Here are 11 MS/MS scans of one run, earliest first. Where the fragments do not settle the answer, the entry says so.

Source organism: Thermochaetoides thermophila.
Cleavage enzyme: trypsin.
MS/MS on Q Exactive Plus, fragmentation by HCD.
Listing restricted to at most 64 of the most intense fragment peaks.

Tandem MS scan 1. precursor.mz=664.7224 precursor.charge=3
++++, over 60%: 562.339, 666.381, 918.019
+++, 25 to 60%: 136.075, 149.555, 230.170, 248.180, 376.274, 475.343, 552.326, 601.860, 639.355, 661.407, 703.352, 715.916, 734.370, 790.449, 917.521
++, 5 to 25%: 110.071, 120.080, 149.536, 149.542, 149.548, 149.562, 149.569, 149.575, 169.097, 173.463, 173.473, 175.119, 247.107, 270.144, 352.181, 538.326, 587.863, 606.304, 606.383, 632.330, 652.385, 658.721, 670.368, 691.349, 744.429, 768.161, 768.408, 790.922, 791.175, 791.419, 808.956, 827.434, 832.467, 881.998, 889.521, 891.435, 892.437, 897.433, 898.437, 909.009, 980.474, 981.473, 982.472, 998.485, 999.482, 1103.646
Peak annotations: 666.381: b(9)^2, 562.339: y(3), 552.326: b(7)^2, 376.274: y(1), 230.170: tag ion, 661.407: y(4), 601.860: b(8)^2, 790.449: y(5), 715.916: b(10)^2, 658.721: prec-H2O^3, 889.521: y(6), 744.429: b(11)^2, 1103.646: b(7)
Potential peptides:
1) (+229.16)-K(+229.16)VGGSSEVEVGEK(+229.16) | almost certain, 99%
Modified residues: a TMT 6/10/11-plex tag on the N-terminus, a TMT 6/10/11-plex tag on K1 and a TMT 6/10/11-plex tag on K13 | Mass error: -2.7 ppm | Precursor neutral mass: 1991.145 Da

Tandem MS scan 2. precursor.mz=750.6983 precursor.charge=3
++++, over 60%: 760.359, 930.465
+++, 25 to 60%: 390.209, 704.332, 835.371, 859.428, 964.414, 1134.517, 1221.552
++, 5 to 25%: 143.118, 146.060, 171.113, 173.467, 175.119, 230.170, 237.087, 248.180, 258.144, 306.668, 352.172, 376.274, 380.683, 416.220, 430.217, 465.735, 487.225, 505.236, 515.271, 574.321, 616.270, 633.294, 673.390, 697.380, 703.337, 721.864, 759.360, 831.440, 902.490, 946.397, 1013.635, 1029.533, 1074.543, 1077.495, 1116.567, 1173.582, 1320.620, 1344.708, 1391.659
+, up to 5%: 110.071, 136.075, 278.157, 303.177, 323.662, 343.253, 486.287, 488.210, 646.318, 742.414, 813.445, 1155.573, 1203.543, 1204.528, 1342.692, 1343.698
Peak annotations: 760.359: b(6), 930.465: b(8), 390.209: y(3), 859.428: b(7), 1221.552: y(11), 835.371: y(7), 964.414: y(8), 704.332: y(6), 1134.517: y(10), 505.236: y(4), 633.294: y(5), 230.170: tag ion, 1029.533: b(9), 1173.582: b(11), 703.337: b(5), 175.119: y(1), 1077.495: y(9), 1320.620: y(12), 258.144: internal AVS, 1391.659: y(13), 171.113: internal VA, 616.270: y(5)-NH3, 946.397: y(8)-H2O, 1116.567: b(10), 143.118: internal VA-CO, 487.225: y(4)-H2O, 646.318: b(4), 486.287: b(3), 1203.543: y(11)-H2O, 1204.528: y(11)-NH3, 303.177: y(2), 488.210: y(4)-NH3, 1155.573: b(11)-H2O
Potential peptides:
1) (+229.16)-AANC(+57.02)GGVAVSGLEMAQN(+0.98)SQR | almost certain, 99%
Modified residues: a TMT 6/10/11-plex tag on the N-terminus, carbamidomethylation on C4 and deamidation on N17 | Mass error: -0.0 ppm | Precursor neutral mass: 2249.073 Da

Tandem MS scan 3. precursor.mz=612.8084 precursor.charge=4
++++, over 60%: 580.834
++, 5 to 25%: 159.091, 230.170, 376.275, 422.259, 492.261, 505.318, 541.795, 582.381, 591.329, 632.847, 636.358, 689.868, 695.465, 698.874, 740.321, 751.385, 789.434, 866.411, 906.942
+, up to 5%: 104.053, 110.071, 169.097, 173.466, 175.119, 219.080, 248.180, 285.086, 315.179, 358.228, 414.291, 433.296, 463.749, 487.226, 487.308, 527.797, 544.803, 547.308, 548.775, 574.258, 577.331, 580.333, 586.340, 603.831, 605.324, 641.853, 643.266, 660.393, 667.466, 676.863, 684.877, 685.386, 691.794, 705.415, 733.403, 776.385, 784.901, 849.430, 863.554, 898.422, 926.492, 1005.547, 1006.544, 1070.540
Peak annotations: no assignments
Potential peptides: none found
Precursor neutral mass: 2447.204 Da

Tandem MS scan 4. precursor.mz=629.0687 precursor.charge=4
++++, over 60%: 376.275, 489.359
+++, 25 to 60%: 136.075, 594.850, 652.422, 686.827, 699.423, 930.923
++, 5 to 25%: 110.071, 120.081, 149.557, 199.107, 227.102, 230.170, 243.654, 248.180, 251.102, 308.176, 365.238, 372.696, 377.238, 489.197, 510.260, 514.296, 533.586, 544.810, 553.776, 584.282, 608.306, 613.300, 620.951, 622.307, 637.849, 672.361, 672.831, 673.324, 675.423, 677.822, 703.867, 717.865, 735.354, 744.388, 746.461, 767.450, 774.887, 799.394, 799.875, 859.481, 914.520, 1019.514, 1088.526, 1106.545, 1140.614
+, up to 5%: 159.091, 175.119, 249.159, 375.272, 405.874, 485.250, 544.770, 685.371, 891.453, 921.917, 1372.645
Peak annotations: 376.275: y(1), 489.359: y(2), 136.075: immonium Y, 686.827: b(9)^2, 652.422: y(3), 930.923: b(13)^2, 110.071: immonium H, 489.197: internal PEFD, 120.081: immonium F, 767.450: y(4), 230.170: tag ion, 799.875: b(11)^2, 227.102: internal EP, 613.300: b(8)-H2O^2, 514.296: b(2), 622.307: b(8)^2, 1106.545: b(7), 372.696: b(4)^2, 914.520: y(5), 1019.514: b(6), 744.388: b(4), 703.867: y(9)^2, 199.107: internal EP-CO, 677.822: b(9)-H2O^2, 510.260: b(6)^2, 377.238: b(1), 1088.526: b(7)-H2O, 620.951: b(13)^3, 1140.614: y(7), 308.176: b(3)^2, 553.776: b(7)^2, 533.586: b(11)^3, 735.354: b(10)^2, 891.453: b(5), 544.770: b(7)-H2O^2, 921.917: b(13)-H2O^2, 1372.645: b(9)
Potential peptides:
1) (+229.16)-FHTEFQSHEPEFDYLK(+229.16) with an M+1 precursor | almost certain, 99%
Modified residues: a TMT 6/10/11-plex tag on the N-terminus and a TMT 6/10/11-plex tag on K16 | Precursor neutral mass: 2512.246 Da (M+1 peak)

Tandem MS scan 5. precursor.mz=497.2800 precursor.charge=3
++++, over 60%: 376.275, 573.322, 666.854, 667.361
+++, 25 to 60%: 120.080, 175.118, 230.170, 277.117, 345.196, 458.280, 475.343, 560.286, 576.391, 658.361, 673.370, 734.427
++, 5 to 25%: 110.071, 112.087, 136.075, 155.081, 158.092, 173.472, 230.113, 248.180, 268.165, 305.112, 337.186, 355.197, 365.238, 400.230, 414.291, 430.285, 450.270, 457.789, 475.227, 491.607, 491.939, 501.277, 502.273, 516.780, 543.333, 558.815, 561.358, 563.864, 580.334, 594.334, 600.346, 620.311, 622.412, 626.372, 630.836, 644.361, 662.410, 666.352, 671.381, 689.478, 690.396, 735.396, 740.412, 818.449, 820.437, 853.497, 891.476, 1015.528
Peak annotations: no assignments
Potential peptides: no confident match
Precursor neutral mass: 1488.818 Da

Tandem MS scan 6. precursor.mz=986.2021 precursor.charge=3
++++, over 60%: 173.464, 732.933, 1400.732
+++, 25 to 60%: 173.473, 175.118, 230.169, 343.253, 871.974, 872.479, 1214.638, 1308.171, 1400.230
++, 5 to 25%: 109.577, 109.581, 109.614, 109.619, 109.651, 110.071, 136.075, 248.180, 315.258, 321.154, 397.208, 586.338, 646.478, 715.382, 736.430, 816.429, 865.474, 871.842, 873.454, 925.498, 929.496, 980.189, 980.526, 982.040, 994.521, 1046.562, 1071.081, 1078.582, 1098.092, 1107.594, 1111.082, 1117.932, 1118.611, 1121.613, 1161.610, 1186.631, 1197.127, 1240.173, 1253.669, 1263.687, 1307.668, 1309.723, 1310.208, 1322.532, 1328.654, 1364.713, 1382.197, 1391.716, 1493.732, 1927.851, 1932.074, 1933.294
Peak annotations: 732.933: y(10)^2, 872.479: y(12)^2 isotope, 230.169: tag ion, 871.974: y(12)^2, 1214.638: b(9), 343.253: b(1), 1308.171: y(20)^2 isotope, 175.118: y(1), 980.526: prec-NH3^3, 1046.562: b(14)^2, 873.454: b(6), 315.258: a(1), 736.430: y(6), 1197.127: b(17)^2, 982.040: b(13)^2, 865.474: y(7), 1071.081: y(16)^2, 1307.668: y(20)^2, 994.521: y(8), 715.382: b(4), 1310.208: b(19)^2, 1253.669: b(18)^2, 136.075: immonium Y, 586.338: b(3), 1111.082: b(15)^2, 816.429: b(5), 1121.613: y(17)^2, 980.189: prec-H2O^3, 1107.594: y(9), 929.496: y(13)^2, 321.154: y(2)-NH3, 925.498: b(12)^2, 1161.610: b(16)^2
Potential peptides:
1) (+229.16)-LNEETGLIDYDK(+229.16)LEETALLYR | almost certain, 99%
Modified residues: a TMT 6/10/11-plex tag on the N-terminus and a TMT 6/10/11-plex tag on K12 | Mass error: -0.1 ppm | Precursor neutral mass: 2955.584 Da

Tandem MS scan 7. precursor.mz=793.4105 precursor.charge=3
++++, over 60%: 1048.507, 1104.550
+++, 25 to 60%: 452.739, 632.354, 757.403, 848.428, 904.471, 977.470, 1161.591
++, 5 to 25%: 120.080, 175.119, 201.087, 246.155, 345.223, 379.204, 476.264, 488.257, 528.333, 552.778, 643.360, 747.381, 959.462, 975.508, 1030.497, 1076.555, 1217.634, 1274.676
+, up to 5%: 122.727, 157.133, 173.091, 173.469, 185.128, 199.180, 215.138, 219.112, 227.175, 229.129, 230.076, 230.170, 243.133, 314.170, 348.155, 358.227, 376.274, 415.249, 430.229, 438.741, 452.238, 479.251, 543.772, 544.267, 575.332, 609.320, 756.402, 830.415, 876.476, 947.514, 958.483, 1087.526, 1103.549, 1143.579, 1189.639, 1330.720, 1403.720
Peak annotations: 1104.550: b(8), 1048.507: y(10), 757.403: b(5), 632.354: y(6), 977.470: y(9), 848.428: y(8), 904.471: b(6), 1161.591: y(11), 1217.634: b(9), 120.080: immonium F, 747.381: y(7), 975.508: b(7), 643.360: b(4), 528.333: b(3), 476.264: y(4), 201.087: internal AE, 175.119: y(1), 959.462: y(9)-H2O, 246.155: y(2), 1076.555: a(8), 1030.497: y(10)-H2O, 1274.676: y(12), 345.223: y(3), 348.155: internal FAE, 876.476: a(6), 1330.720: b(10), 575.332: y(5), 358.227: b(1), 1403.720: y(13), 185.128: internal LA, 1143.579: y(11)-H2O, 230.076: internal N(+0.98)N, 230.170: tag ion, 1087.526: b(8)-NH3, 219.112: internal FA, 314.170: internal AEI, 215.138: internal EI-CO, 415.249: b(2), 1189.639: a(9), 947.514: a(7), 830.415: y(8)-H2O, 227.175: internal IL, 958.483: b(7)-NH3, 173.091: internal AE-CO, 157.133: internal LA-CO, 199.180: internal IL-CO, 229.129: y(2)-NH3, 243.133: internal EI
Potential peptides:
1) (+229.16)-QGLN(+0.98)NFAEILAETDGVMVAR | highly likely, 95%
Modified residues: a TMT 6/10/11-plex tag on the N-terminus and deamidation on N4 | Mass error: -2.3 ppm | Precursor neutral mass: 2377.210 Da

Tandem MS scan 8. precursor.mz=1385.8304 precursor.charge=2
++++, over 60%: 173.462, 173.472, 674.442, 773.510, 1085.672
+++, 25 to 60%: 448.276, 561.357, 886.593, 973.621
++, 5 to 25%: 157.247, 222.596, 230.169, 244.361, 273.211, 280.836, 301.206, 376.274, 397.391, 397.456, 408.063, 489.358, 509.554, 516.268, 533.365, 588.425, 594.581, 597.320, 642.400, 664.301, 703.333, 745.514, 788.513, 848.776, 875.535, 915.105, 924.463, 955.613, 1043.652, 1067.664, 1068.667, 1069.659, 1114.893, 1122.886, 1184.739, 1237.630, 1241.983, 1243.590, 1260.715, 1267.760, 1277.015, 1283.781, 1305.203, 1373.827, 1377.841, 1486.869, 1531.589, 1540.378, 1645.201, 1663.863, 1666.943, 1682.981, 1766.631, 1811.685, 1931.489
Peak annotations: 674.442: b(4), 773.510: b(5), 1085.672: y(8), 561.357: b(3), 886.593: b(6), 448.276: b(2), 973.621: b(7), 376.274: y(1), 230.169: tag ion, 1682.981: y(14), 489.358: y(2), 301.206: b(1), 588.425: y(3), 1069.659: b(8)-H2O, 875.535: y(6), 955.613: b(7)-H2O, 533.365: a(3), 1486.869: y(12), 788.513: y(5), 745.514: a(5), 1283.781: b(10), 273.211: a(1), 1068.667: y(8)-H2O isotope, 1067.664: y(8)-H2O, 597.320: internal PISAEV
Potential peptides:
1) (+229.16)-AFILVISNPVNSTVPISAEVLK(+229.16) with an M+1 precursor | almost certain, 99%
Modified residues: a TMT 6/10/11-plex tag on the N-terminus and a TMT 6/10/11-plex tag on K22 | Precursor neutral mass: 2769.646 Da (M+1 peak)

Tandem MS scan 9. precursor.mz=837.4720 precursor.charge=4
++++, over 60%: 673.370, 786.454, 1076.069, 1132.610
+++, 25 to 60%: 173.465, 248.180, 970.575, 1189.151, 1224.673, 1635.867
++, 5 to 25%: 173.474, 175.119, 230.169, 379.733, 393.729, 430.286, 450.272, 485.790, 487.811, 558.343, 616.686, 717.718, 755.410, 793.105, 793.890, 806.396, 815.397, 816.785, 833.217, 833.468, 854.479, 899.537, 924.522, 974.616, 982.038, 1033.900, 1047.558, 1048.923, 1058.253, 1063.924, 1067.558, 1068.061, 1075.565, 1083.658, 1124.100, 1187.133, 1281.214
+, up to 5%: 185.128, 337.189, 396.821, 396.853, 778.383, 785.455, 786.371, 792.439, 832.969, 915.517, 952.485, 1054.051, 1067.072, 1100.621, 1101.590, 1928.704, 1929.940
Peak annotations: 786.454: b(5), 673.370: b(4), 970.575: b(7), 899.537: b(6), 175.119: y(1), 1083.658: b(8), 1033.900: b(24)^3, 230.169: tag ion, 558.343: b(3), 430.286: b(2)
Potential peptides:
1) (+229.16)-SLQDIIAILGMDELSEADK(+229.16)LTVERAR with an M+2 precursor | highly likely, 90%
Modified residues: a TMT 6/10/11-plex tag on the N-terminus and a TMT 6/10/11-plex tag on K19 | Precursor neutral mass: 3345.859 Da (M+2 peak)

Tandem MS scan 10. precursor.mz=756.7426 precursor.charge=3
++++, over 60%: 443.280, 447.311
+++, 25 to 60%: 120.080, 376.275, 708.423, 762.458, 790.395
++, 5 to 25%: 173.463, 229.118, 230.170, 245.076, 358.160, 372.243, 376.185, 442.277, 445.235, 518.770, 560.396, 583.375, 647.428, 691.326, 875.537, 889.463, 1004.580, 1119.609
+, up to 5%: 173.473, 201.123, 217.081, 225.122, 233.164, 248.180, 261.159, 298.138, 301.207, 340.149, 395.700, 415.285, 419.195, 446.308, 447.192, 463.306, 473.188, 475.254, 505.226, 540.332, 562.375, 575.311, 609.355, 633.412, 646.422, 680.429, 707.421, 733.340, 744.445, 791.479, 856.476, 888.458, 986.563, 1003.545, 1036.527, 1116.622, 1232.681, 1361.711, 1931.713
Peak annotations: 443.280: b(3), 447.311: y(2), 376.275: y(1), 790.395: b(6), 762.458: y(5), 120.080: immonium F, 889.463: b(7), 647.428: y(4), 372.243: b(2), 560.396: y(3), 376.185: internal FLD, 691.326: b(5), 245.076: internal DE, 358.160: internal LDE, 230.170: tag ion, 875.537: y(6), 1119.609: y(8), 1004.580: y(7), 229.118: internal LD, 233.164: internal FL-CO, 505.226: internal FLDE, 301.207: b(1), 447.192: internal PC(+47.98)VV, 261.159: internal FL, 415.285: a(3), 473.188: internal DELD, 744.445: y(5)-H2O, 340.149: internal LDE-H2O, 217.081: internal DE-CO, 201.123: internal SI, 540.332: b(4), 1232.681: y(9), 1036.527: b(8), 475.254: internal VFLD, 986.563: y(7)-H2O
Potential peptides:
1) (+229.16)-AAAPC(+47.98)VVFLDELDSIAK(+229.16) | highly likely, 90%
Modified residues: a TMT 6/10/11-plex tag on the N-terminus, trioxidation on C5 and a TMT 6/10/11-plex tag on K17 | Mass error: -2.9 ppm | Precursor neutral mass: 2267.206 Da

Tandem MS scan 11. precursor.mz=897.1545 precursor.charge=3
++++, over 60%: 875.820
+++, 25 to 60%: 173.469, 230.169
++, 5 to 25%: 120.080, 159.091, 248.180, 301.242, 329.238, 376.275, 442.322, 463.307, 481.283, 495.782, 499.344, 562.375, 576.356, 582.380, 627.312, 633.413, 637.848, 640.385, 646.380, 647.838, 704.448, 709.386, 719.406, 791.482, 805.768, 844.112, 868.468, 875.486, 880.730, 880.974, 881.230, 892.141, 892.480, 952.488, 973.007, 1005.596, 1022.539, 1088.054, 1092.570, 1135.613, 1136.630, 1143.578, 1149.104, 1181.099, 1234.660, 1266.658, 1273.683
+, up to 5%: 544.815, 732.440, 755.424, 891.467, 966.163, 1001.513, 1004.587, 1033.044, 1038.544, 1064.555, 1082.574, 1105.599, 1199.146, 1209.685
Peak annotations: 875.820: prec-CH4SO^3, 230.169: tag ion, 1022.539: y(18)^2, 646.380: b(4), 376.275: y(1), 463.307: y(2), 120.080: immonium F, 791.482: y(6), 329.238: b(1), 633.413: y(4), 301.242: a(1), 562.375: y(3), 1149.104: y(21)-CH4SO^2, 499.344: b(3), 704.448: y(5), 582.380: b(4)-CH4SO, 1181.099: y(21)^2, 442.322: b(2), 1004.587: y(9)
Potential peptides:
1) (+229.16)-VLGM(+15.99)PPFVADFLMGGVSAAVSK(+229.16) with a sodium ion in place of a proton (+21.982 Da); the site is not settled | highly likely, 90%
Precursor neutral mass: 2688.442 Da